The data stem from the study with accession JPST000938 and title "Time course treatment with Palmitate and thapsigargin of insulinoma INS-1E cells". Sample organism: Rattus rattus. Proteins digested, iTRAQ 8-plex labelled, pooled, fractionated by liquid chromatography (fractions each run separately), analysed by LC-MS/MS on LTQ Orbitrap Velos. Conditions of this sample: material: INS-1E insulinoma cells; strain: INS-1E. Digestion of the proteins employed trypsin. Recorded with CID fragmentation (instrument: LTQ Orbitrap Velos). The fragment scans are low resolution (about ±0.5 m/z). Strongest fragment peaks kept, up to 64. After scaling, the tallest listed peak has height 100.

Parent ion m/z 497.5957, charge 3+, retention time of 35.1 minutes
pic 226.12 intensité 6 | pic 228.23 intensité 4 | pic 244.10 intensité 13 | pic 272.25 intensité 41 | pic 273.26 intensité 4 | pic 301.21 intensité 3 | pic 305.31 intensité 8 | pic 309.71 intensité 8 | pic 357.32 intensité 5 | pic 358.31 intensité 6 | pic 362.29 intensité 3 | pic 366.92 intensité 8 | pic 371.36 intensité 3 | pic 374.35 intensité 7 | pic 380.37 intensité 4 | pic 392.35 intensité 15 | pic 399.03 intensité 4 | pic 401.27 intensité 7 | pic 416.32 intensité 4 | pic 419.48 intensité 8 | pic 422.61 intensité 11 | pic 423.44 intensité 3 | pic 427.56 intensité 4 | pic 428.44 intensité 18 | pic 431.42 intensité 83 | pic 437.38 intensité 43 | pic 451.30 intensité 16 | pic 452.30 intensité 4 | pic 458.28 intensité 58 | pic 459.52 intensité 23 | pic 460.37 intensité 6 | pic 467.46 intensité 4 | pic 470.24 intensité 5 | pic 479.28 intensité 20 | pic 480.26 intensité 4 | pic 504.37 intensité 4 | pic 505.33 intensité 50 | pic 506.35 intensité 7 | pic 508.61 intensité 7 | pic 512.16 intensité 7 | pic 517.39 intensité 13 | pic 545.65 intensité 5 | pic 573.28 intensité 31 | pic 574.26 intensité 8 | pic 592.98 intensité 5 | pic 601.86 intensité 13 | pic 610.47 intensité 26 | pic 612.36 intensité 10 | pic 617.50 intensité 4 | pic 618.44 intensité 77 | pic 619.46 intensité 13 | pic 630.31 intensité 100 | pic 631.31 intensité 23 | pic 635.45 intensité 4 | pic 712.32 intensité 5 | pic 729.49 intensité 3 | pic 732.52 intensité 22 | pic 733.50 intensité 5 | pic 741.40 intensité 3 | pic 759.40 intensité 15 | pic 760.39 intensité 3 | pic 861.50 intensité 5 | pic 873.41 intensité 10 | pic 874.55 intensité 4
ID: (+304.21)-SLLNEGDGEPR
Confidence: 99%
PTMs: an iTRAQ 8-plex tag on the N-terminus
Molecular formula: C55[13C]7H103N18[15N]O23
Calculated mass: 1489.7679 Da
Error: -1.8 ppm
Share of listed intensity explained: 74%
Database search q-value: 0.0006
Residues the ladder does not order: P10-R11
Fragment annotation: y2 = 272.25, b3^2 = 309.71, y7^2 = 380.37, b1 = 392.35, y3 = 401.27, y8-H2O^2 = 428.44, b5^2 = 431.42, y8^2 = 437.38, y4 = 458.28, b2 = 505.33, b2 13C = 506.35, b7^2 = 517.39, y5 = 573.28, y5 13C = 574.26, b9^2 = 610.47, y6-H2O = 612.36, b3 = 618.44, b3 13C = 619.46, y6 = 630.31, y6 13C = 631.31, b4 = 732.52, b4 13C = 733.50, y7-H2O = 741.40, y7 = 759.40, y7 13C = 760.39, b5 = 861.50, y8 = 873.41, y8 13C = 874.55